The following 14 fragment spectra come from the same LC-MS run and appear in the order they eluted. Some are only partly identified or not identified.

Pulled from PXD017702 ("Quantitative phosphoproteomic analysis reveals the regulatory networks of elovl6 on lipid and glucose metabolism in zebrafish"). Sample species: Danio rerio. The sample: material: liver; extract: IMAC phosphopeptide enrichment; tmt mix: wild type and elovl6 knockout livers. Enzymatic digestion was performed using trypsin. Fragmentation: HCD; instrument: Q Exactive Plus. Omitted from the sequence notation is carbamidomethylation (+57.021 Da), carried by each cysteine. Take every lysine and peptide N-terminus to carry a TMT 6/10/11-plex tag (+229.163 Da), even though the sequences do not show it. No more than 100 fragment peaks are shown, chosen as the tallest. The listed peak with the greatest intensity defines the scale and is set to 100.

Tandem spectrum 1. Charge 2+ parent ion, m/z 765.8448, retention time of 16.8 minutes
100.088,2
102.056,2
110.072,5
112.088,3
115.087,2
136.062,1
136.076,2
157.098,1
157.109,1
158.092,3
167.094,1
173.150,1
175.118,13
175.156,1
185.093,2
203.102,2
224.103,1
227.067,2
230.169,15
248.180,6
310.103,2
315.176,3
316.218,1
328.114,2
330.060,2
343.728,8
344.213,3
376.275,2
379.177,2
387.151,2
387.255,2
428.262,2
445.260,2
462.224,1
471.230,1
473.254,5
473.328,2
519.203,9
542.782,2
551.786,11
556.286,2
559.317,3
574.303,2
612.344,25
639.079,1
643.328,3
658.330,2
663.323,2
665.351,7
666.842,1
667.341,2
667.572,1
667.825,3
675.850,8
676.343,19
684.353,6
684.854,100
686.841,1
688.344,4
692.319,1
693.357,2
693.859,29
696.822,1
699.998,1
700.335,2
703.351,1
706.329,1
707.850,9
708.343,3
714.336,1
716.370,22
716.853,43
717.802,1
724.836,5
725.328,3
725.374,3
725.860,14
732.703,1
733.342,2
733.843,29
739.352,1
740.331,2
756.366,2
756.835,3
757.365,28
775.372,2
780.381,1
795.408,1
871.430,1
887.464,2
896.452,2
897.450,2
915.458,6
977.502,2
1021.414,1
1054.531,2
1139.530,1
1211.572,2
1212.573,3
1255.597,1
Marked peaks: y(1) = 175.12, y(3) = 379.18, y(6) = 676.34, b(1) = 344.21, b(2) = 473.25, b(3) = 574.30, b(4) = 688.34, y(1)-H2O = 157.11, y(1)-NH3 = 158.09, y(3)-CH4SO = 315.18, y(4)-CH4SO = 428.26, y(6)-CH4SO = 612.34, y(6)-H2O = 658.33, b(3)-H2O = 556.29, b(5)-H3PO4 = 757.37, b(7)-H2O = 1021.41, b(8)-H3PO4 = 1054.53, a(1) = 316.22, a(2) = 445.26, precursor-H3PO4++ = 716.85, precursor-CH4SO++ = 733.84, precursor-H2O++ = 756.84, imm(E) = 102.06, imm(R-NH3) = 112.09, tag ion = 230.17
What it could be: {"NETNS[Phospho]PSLGM[Oxidation]R": 0.99}
Calculated mass: 1529.6748 Da
Order taken from the database: P6-L8, G9-M10

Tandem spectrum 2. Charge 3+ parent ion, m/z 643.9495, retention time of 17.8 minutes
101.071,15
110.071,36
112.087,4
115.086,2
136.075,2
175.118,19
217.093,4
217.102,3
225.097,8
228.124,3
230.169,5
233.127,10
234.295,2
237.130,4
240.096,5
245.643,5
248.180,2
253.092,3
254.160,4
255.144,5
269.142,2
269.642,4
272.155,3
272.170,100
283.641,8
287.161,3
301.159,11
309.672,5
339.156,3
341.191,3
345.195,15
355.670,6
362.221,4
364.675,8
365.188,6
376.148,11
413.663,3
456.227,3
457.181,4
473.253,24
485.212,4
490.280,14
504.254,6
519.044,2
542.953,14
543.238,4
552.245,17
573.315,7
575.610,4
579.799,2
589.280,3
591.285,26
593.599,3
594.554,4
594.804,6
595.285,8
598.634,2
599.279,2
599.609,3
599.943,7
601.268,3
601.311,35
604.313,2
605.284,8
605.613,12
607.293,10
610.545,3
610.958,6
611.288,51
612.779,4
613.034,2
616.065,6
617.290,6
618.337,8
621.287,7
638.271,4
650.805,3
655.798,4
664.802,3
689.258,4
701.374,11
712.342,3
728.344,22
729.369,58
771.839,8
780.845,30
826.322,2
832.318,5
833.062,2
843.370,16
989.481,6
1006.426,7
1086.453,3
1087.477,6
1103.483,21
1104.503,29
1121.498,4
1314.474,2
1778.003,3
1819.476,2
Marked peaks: y(1) = 175.12, y(2) = 272.17, y(5) = 689.26, y(6) = 826.32, y(6)++ = 413.66, b(1) = 345.20, b(2) = 473.25, b(3) = 601.31, b(4) = 729.37, b(6) = 989.48, b(7) = 1104.50, b(8)++ = 621.29, b(9)++ = 664.80, y(2)-H2O = 254.16, y(2)-NH3 = 255.14, y(3)-H3PO4 = 341.19, y(4)-H3PO4 = 504.25, y(5)-H3PO4 = 591.29, y(6)-H3PO4 = 728.34, y(6)-H3PO4++ = 364.68, y(7)-H3PO4 = 843.37, y(8)-H3PO4 = 1006.43, y(9)-H3PO4 = 1103.48, y(9)-H3PO4++ = 552.25, b(2)-NH3 = 456.23, b(4)-NH3 = 712.34, b(7)-NH3 = 1087.48, b(8)-NH3++ = 612.78, b(9)-H2O++ = 655.80, b(11)-H3PO4++ = 780.85, a(3) = 573.32, a(4) = 701.37, precursor-H3PO4+++ = 611.29, precursor-NH3+++ = 638.27, internal-HS = 225.10, internal-DH = 253.09, internal-PYD = 376.15, imm(Q) = 101.07, imm(H) = 110.07, imm(R-NH3) = 112.09, imm(Y) = 136.08, tag ion = 230.17
What it could be: {"DQQQPYDHSYS[Phospho]PR": 0.99}
Calculated mass: 1928.8257 Da
Order taken from the database: P5-Y6, Y10-S11

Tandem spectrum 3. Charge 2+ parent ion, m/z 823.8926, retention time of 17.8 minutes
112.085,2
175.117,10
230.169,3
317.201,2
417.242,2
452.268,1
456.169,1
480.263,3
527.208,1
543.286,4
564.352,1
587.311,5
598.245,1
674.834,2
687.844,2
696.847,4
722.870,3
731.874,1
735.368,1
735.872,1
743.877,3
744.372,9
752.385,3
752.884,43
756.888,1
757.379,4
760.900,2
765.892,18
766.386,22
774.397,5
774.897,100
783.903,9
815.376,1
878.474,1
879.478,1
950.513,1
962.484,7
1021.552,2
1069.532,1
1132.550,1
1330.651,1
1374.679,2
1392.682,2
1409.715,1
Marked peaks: y(1) = 175.12, y(3) = 417.24, b(1) = 317.20, b(2) = 480.26, b(6) = 962.48, y(5)-H3PO4 = 587.31, y(9)-H3PO4 = 1069.53, b(8)-H3PO4 = 1132.55, b(10)-H3PO4 = 1374.68, b(10)-H3PO4++ = 687.84, a(2) = 452.27, precursor-H3PO4++ = 774.90, precursor-NH3++ = 815.38, imm(R-NH3) = 112.09, tag ion = 230.17
What it could be: {"SYPNRDTS[Phospho]LER": 0.80, "SYPNRDT[Phospho]SLER": 0.20}
The fragments leave the site open.

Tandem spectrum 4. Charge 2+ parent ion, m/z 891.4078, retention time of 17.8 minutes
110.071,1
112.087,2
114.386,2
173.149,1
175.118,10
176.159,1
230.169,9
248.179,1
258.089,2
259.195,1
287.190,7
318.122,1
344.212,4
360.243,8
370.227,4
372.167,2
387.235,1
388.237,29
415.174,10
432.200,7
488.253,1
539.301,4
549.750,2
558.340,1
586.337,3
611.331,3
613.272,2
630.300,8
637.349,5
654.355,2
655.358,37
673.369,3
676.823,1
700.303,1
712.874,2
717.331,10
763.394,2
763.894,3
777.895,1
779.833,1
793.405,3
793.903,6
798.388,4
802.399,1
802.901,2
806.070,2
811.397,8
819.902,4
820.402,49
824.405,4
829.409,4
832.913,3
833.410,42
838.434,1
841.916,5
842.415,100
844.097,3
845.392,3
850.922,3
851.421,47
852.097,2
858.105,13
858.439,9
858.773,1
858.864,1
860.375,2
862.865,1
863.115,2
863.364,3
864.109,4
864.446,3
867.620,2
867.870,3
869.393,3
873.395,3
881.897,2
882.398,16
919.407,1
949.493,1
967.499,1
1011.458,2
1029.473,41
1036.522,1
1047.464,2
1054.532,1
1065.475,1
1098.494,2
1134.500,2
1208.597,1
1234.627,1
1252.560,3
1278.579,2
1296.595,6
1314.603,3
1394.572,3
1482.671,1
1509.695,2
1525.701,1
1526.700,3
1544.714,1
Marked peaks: y(1) = 175.12, y(3) = 432.20, y(5) = 630.30, y(6) = 717.33, y(7) = 845.39, y(9) = 1029.47, y(12) = 1394.57, b(1) = 287.19, b(2) = 388.24, b(4) = 586.34, b(8) = 1065.48, y(2)-NH3 = 318.12, y(3)-NH3 = 415.17, y(5)-NH3 = 613.27, y(6)-NH3 = 700.30, y(9)-H2O = 1011.46, y(10)-H3PO4 = 1098.49, y(10)-H3PO4++ = 549.75, y(12)-H3PO4 = 1296.60, b(2)-H2O = 370.23, b(5)-H3PO4 = 655.36, b(7)-H2O = 919.41, b(8)-H3PO4 = 967.50, b(8)-H2O = 1047.46, b(9)-H3PO4 = 1054.53, b(9)-H2O = 1134.50, a(1) = 259.20, a(2) = 360.24, a(4) = 558.34, precursor-H3PO4++ = 842.42, precursor-H2O++ = 882.40, internal-PC = 258.09, imm(R-NH3) = 112.09, tag ion = 230.17
What it could be: {"GTPTS[Phospho]PSQSPTPCR": 0.99}
Calculated mass: 1780.8018 Da
Order taken from the database: P3-T4, P6-S7, P10-T11, P12-C13

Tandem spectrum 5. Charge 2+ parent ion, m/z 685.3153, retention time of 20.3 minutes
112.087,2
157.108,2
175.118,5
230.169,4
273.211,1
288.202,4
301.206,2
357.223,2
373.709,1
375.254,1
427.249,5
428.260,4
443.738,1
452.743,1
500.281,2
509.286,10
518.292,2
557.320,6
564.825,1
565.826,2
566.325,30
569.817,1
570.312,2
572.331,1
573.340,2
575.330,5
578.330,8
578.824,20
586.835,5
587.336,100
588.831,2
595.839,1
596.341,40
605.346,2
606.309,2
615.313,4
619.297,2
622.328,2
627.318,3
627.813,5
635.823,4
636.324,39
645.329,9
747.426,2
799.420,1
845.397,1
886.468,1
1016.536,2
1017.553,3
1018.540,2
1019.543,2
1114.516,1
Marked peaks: y(1) = 175.12, y(2) = 288.20, y(6) = 845.40, b(1) = 301.21, y(1)-H2O = 157.11, y(3)-H3PO4 = 357.22, y(4)-H3PO4 = 428.26, y(6)-H3PO4 = 747.43, b(3)-H3PO4 = 427.25, b(5)-H3PO4++ = 373.71, a(1) = 273.21, precursor-H3PO4++ = 636.32, imm(R-NH3) = 112.09, tag ion = 230.17
What it could be: {"AGS[Phospho]YRAS[Phospho]LR": 0.99}
Calculated mass: 1368.6155 Da
Order taken from the database: G2-S3, Y4-S7

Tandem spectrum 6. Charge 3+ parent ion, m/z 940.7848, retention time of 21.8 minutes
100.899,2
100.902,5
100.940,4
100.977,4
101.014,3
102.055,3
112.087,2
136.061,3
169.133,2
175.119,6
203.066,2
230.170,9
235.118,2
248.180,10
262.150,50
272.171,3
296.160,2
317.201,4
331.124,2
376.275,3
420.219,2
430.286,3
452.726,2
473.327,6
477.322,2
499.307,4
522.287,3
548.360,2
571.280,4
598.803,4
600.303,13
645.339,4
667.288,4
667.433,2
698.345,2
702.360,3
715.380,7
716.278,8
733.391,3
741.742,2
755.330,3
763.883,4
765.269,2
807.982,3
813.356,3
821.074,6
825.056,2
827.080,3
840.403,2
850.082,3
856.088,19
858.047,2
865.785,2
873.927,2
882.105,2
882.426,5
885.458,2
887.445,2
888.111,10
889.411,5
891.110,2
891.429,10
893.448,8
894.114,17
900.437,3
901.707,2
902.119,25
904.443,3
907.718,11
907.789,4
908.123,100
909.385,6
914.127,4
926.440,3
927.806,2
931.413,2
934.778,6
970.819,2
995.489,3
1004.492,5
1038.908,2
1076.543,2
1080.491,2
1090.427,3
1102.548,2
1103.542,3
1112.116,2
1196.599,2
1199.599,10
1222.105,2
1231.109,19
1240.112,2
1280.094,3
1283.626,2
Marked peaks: y(1) = 175.12, y(2) = 262.15, y(5) = 571.28, y(11) = 1196.60, y(11)++ = 598.80, y(15)++ = 840.40, y(18)++ = 1004.49, b(1) = 317.20, b(2) = 430.29, b(5) = 813.36, b(21)++ = 1280.09, y(9)-NH3 = 995.49, b(3)-H3PO4 = 499.31, b(5)-H3PO4 = 715.38, b(8)-H3PO4++ = 522.29, b(12)-H3PO4++ = 763.88, b(18)-H3PO4++ = 1076.54, b(21)-H3PO4++ = 1231.11, precursor-H3PO4+++ = 908.12, precursor-H2O+++ = 934.78, internal-DS = 203.07, imm(E) = 102.06, imm(R-NH3) = 112.09, tag ion = 230.17
What it could be: {"SLS[Phospho]TDTARPEQEPSSTPRPPDSR": 0.65, "SLST[Phospho]DTARPEQEPSSTPRPPDSR": 0.20, "anything else": 0.15}
The fragments leave the site open.

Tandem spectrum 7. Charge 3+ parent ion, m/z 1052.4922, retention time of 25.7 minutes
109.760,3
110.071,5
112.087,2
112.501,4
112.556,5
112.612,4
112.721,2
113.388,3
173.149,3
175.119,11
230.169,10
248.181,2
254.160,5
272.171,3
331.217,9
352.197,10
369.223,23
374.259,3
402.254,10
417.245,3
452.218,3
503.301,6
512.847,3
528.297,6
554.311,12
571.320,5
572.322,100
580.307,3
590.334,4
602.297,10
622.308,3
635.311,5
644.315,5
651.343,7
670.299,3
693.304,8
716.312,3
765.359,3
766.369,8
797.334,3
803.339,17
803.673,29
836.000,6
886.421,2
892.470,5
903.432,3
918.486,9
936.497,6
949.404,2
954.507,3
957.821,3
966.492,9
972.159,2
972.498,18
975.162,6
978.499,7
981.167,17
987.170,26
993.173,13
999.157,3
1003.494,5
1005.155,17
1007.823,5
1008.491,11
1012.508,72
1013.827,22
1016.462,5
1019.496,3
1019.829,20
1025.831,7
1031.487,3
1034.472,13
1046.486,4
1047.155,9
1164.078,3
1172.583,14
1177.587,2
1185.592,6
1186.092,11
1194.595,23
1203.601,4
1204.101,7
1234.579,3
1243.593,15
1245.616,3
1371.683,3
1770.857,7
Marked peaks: y(1) = 175.12, y(2) = 272.17, y(3) = 369.22, y(15) = 1371.68, y(20) = 1770.86, y(22)++ = 1012.51, y(26)++ = 1243.59, b(1) = 331.22, b(2) = 402.25, b(3) = 503.30, b(4) = 670.30, b(10)++ = 693.30, y(2)-H2O = 254.16, y(3)-NH3 = 352.20, y(22)-H2O++ = 1003.49, y(26)-H3PO4++ = 1194.60, y(26)-H2O++ = 1234.58, b(4)-H3PO4 = 572.32, b(8)-H3PO4 = 1034.47, b(10)-H3PO4++ = 644.32, a(2) = 374.26, precursor-H3PO4+++ = 1019.83, precursor-H2O+++ = 1046.49, internal-PPTS[Phospho]PR = 716.31, imm(R-NH3) = 112.09, tag ion = 230.17
What it could be: {"TATS[Phospho]PPTS[Phospho]PRPGSGTGAPSSSGSSTAIPPR": 0.90}
Calculated mass: 3154.4536 Da
Order taken from the database: P5-S8, P9-R10, P11-T15, G16-I27

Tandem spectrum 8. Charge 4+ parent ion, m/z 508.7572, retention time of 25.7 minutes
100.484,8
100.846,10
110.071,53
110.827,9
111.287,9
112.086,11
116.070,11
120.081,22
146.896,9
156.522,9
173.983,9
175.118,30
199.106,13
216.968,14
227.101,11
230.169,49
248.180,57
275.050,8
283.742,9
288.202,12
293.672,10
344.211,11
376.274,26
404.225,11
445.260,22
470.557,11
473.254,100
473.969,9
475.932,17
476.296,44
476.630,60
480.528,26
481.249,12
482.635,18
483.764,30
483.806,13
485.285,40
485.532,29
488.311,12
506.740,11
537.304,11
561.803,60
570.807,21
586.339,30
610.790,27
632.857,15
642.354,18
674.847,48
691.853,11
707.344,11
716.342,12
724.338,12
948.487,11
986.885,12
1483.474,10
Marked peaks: y(1) = 175.12, y(5) = 642.35, y(10)++ = 610.79, b(1) = 344.21, b(2) = 473.25, b(3) = 586.34, y(10)-H3PO4++ = 561.80, y(12)-H3PO4++ = 674.85, a(2) = 445.26, imm(R-NH3) = 112.09, tag ion = 230.17
What it could be: {"NELPEPSRAS[Phospho]PELQR": 0.75, "NELPEPS[Phospho]RASPELQR": 0.15}
The fragments leave the site open.

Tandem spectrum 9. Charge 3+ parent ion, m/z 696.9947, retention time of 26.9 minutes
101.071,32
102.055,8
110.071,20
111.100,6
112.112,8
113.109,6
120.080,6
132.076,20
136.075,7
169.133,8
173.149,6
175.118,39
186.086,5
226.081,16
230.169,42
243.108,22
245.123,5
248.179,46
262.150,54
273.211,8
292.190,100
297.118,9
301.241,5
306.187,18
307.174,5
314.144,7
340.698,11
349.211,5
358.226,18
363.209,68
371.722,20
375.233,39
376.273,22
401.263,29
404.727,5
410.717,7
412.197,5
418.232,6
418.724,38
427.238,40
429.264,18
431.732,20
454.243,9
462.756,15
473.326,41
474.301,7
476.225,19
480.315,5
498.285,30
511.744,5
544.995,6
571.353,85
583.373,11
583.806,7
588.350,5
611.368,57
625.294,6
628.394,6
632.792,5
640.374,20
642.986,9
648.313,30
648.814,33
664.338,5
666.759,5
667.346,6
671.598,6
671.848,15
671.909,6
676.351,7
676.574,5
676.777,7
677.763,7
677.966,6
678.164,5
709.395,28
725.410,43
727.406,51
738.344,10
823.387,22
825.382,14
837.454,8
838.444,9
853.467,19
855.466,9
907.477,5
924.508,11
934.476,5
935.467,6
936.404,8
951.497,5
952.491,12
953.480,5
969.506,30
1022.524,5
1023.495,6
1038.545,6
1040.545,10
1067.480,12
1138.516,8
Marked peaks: y(1) = 175.12, y(2) = 262.15, y(3) = 375.23, y(4) = 474.30, y(5) = 571.35, y(6) = 738.34, y(7) = 825.38, y(9) = 1067.48, y(10) = 1138.52, b(1) = 358.23, b(2) = 429.26, b(5) = 823.39, y(2)-NH3 = 245.12, y(6)-H3PO4 = 640.37, y(7)-H3PO4 = 727.41, y(8)-H3PO4 = 855.47, y(9)-H3PO4 = 969.51, y(10)-H3PO4 = 1040.55, b(3)-H3PO4 = 498.29, b(4)-H3PO4 = 611.37, b(5)-H3PO4 = 725.41, b(6)-H3PO4 = 853.47, b(7)-H3PO4 = 924.51, b(8)-H3PO4 = 1038.55, internal-NQA = 314.14, imm(Q) = 101.07, tag ion = 230.17
What it could be: {"QAS[Phospho]LNQANQSS[Phospho]PVLSR": 0.98}
Calculated mass: 2087.9605 Da
Order taken from the database: S3-N5, N8-Q9

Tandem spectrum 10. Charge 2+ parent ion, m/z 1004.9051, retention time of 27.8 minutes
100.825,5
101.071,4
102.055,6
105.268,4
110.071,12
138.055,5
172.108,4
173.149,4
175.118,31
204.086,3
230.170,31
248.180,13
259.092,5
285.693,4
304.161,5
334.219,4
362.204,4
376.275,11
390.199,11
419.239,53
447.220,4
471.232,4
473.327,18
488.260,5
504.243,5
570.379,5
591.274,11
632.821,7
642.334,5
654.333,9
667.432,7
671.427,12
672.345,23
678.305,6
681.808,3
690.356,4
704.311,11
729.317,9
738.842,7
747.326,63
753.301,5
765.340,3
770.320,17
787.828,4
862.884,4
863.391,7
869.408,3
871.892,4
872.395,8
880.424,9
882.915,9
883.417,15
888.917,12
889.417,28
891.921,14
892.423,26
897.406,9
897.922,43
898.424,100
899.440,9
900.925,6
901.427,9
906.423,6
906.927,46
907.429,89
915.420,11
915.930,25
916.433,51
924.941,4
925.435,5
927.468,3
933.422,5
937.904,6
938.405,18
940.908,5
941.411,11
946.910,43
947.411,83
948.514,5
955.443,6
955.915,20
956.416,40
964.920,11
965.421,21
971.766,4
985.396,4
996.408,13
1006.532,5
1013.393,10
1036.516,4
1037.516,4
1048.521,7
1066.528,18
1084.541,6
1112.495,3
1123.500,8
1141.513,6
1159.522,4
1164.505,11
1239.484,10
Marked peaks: y(1) = 175.12, y(3) = 419.24, y(6) = 770.32, y(8) = 996.41, y(10) = 1164.51, b(1) = 390.20, b(2) = 447.22, b(3) = 504.24, b(4) = 591.27, b(5) = 678.31, b(8) = 1013.39, b(10) = 1239.48, y(4)-H3PO4 = 488.26, y(6)-H3PO4 = 672.35, y(10)-H3PO4 = 1066.53, b(6)-H3PO4 = 747.33, b(8)-H3PO4 = 915.42, b(10)-H3PO4 = 1141.51, a(1) = 362.20, a(8) = 985.40, precursor-H3PO4++ = 955.92, imm(E) = 102.06, tag ion = 230.17, precursor-H3PO4++ M+1 = 956.42
What it could be: {"CGGSSS[Phospho]PAPEPSS[Phospho]PFR": 0.95}
Calculated mass: 2007.8002 Da
Order taken from the database: P7-A8, P9-E10, P11-S13, P14-F15

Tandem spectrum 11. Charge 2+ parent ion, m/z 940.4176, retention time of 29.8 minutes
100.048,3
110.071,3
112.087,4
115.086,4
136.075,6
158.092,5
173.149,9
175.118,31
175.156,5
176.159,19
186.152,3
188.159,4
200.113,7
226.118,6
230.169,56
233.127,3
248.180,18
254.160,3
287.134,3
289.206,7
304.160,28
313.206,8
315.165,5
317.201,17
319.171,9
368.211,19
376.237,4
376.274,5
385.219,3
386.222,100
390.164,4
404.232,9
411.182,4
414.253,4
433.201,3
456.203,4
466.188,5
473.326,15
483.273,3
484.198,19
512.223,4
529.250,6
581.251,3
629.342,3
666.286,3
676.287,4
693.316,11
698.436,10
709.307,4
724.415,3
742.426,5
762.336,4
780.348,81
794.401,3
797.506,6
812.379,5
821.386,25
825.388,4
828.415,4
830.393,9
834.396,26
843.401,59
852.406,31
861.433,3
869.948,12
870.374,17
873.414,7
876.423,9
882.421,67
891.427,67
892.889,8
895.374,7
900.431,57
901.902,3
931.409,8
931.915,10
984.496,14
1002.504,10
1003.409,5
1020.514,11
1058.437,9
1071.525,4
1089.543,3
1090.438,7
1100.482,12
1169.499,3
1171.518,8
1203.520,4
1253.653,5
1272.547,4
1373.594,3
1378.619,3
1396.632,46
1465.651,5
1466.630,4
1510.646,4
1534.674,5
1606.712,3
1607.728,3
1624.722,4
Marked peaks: y(1) = 175.12, y(2) = 304.16, y(3) = 433.20, y(5) = 693.32, y(6) = 780.35, y(7) = 895.37, y(8) = 1058.44, y(9) = 1171.52, y(11) = 1396.63, b(1) = 317.20, b(2) = 484.20, b(3) = 581.25, b(4) = 709.31, b(7) = 1100.48, y(1)-NH3 = 158.09, y(2)-NH3 = 287.13, y(5)-NH3 = 676.29, y(6)-H2O = 762.34, y(11)-H2O = 1378.62, y(12)-H3PO4 = 1465.65, b(2)-H3PO4 = 386.22, b(2)-H2O = 466.19, b(3)-H3PO4 = 483.27, b(5)-H3PO4 = 724.42, b(7)-H3PO4 = 1002.50, b(8)-H3PO4 = 1089.54, b(8)-H2O = 1169.50, b(12)-H3PO4 = 1607.73, a(1) = 289.21, a(2) = 456.20, precursor-H3PO4++ = 891.43, precursor-H2O++ = 931.41, internal-PQ = 226.12, internal-PYE = 390.16, imm(R-NH3) = 112.09, imm(Y) = 136.08, tag ion = 230.17, precursor-H2O++ M+1 = 931.92
What it could be: {"SS[Phospho]PQLYDSPYEER": 0.99}
Calculated mass: 1878.8240 Da
Order taken from the database: P9-Y10

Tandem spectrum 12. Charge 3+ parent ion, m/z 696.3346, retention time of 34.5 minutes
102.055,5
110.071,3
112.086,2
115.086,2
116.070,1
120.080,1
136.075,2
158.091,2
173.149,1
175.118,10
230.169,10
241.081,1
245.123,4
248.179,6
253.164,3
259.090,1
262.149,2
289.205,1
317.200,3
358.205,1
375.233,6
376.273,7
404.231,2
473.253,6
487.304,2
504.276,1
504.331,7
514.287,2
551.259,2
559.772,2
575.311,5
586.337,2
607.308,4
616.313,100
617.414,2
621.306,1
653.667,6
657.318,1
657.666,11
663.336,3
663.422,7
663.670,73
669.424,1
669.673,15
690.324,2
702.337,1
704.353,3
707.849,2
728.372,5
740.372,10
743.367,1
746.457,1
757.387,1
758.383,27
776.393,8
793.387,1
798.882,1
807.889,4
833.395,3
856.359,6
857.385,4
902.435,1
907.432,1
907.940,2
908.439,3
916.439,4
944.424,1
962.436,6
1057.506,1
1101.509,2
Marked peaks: y(1) = 175.12, y(2) = 262.15, y(3) = 375.23, y(4) = 504.28, y(5) = 575.31, y(6) = 704.35, y(7) = 833.40, y(8) = 962.44, y(9)++ = 559.77, y(10)++ = 616.31, y(12)++ = 702.34, b(1) = 317.20, b(2) = 404.23, b(6) = 856.36, y(1)-NH3 = 158.09, y(2)-NH3 = 245.12, y(3)-NH3 = 358.21, y(8)-H2O = 944.42, y(9)-NH3 = 1101.51, y(9)-NH3++ = 551.26, y(10)-H2O++ = 607.31, y(14)-H3PO4++ = 793.39, b(3)-H3PO4 = 473.25, b(4)-H3PO4 = 586.34, b(6)-H3PO4 = 758.38, b(8)-H3PO4++ = 514.29, b(11)-H3PO4++ = 707.85, b(12)-H3PO4++ = 743.37, b(13)-H3PO4++ = 807.89, b(15)-H3PO4++ = 907.94, a(1) = 289.21, precursor-H3PO4+++ = 663.67, precursor-H2O+++ = 690.32, internal-EE-H2O = 241.08, internal-EE = 259.09, imm(E) = 102.06, imm(R-NH3) = 112.09, tag ion = 230.17, b(15)-H3PO4++ M+1 = 908.44
What it could be: {"SSS[Phospho]LGDIREEEAELSR": 0.98}
Calculated mass: 2085.9782 Da
Order taken from the database: S3-L4, G5-D6

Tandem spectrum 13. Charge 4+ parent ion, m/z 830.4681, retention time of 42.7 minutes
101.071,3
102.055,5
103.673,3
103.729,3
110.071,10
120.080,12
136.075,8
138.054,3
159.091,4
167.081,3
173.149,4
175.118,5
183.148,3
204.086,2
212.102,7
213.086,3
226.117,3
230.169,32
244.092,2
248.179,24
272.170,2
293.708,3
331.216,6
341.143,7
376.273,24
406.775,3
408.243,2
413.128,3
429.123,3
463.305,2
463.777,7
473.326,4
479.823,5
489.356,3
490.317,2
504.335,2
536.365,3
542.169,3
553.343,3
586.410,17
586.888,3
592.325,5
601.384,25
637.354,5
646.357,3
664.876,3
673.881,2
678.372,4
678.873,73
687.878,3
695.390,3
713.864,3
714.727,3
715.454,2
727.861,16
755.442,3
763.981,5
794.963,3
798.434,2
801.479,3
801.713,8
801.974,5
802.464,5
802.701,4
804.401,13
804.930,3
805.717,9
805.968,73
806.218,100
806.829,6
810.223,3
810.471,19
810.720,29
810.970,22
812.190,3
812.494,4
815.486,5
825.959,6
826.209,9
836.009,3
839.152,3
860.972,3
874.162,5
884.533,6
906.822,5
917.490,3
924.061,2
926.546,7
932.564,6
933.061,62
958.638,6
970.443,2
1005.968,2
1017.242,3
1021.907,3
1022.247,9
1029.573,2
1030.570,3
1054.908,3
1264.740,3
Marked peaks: y(1) = 376.27, y(2) = 504.34, y(3) = 601.38, y(4) = 958.64, y(4)++ = 479.82, y(5)++ = 536.37, y(6)++ = 586.89, y(9)++ = 715.45, y(10)++ = 763.98, y(12)++ = 836.01, y(13)++ = 884.53, y(14)++ = 933.06, y(19)+++ = 839.15, b(1) = 331.22, b(3) = 592.33, b(5) = 804.40, b(6) = 917.49, b(7) = 1030.57, b(9)++ = 637.35, b(10)++ = 727.86, b(21)+++ = 906.82, y(14)-H2O++ = 924.06, b(10)-H3PO4++ = 678.87, precursor-H3PO4++++ = 805.97, precursor-H2O++++ = 825.96, precursor-NH3++++ = 826.21, internal-NP = 212.10, internal-PD = 213.09, internal-PQ = 226.12, imm(Q) = 101.07, imm(F) = 120.08, tag ion = 230.17, precursor-H3PO4++++ M+1 = 806.22
What it could be: {"TFNPDLLSRT[Phospho]PPGSPSVATIKPQK": 0.95}
Calculated mass: 3317.8357 Da
Order taken from the database: F2-N3, P4-D5, S8-R9, G13-S14, S16-A18

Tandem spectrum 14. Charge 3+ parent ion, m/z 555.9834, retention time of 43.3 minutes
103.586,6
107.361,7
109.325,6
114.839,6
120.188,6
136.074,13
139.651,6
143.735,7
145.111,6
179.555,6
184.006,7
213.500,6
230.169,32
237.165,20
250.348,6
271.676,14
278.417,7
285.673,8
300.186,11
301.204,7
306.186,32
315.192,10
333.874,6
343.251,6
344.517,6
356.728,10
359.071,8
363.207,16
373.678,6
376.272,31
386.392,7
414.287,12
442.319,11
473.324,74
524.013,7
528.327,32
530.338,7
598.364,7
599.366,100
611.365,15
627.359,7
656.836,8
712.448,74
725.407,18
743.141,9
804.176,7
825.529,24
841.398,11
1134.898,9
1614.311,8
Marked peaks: y(1) = 376.27, y(2) = 473.32, y(2)++ = 237.17, y(6) = 841.40, b(1) = 301.20, b(2) = 414.29, b(3) = 528.33, b(4) = 599.37, b(5) = 712.45, b(6) = 825.53, y(3)-H3PO4++ = 271.68, y(4)-H3PO4++ = 315.19, tag ion = 230.17
What it could be: {"AINALLGGSS[Phospho]PK": 0.95}
Calculated mass: 1664.9268 Da
Order taken from the database: G7-S10